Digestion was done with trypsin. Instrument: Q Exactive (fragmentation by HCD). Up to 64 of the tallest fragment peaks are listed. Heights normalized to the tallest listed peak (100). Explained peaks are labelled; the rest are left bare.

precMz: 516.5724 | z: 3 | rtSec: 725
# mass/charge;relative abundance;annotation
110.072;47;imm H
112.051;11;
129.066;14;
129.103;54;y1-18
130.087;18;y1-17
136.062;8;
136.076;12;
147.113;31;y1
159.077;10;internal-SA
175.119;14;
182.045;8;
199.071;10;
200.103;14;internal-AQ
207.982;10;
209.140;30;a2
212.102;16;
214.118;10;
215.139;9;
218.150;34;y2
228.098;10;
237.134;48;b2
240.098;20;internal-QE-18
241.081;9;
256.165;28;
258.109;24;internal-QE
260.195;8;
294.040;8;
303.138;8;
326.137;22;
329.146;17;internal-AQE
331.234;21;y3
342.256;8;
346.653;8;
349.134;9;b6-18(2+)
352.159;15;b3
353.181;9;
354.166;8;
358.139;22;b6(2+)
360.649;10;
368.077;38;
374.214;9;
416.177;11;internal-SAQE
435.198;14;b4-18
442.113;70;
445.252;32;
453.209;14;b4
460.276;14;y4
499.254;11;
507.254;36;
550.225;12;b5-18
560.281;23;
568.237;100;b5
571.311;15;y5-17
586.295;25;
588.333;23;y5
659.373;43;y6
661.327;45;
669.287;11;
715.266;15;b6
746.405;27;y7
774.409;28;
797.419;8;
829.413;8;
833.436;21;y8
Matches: {"HVDTDM(+15.99)SSAQEIAK": "99%"}
Theoretical neutral mass: 1546.6933 Da
Precursor error: +1.3 ppm
Intensity explained: 54%
Backbone bonds with an ion: 12 of 13
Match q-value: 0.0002
Stretches of unproven order: H1-V2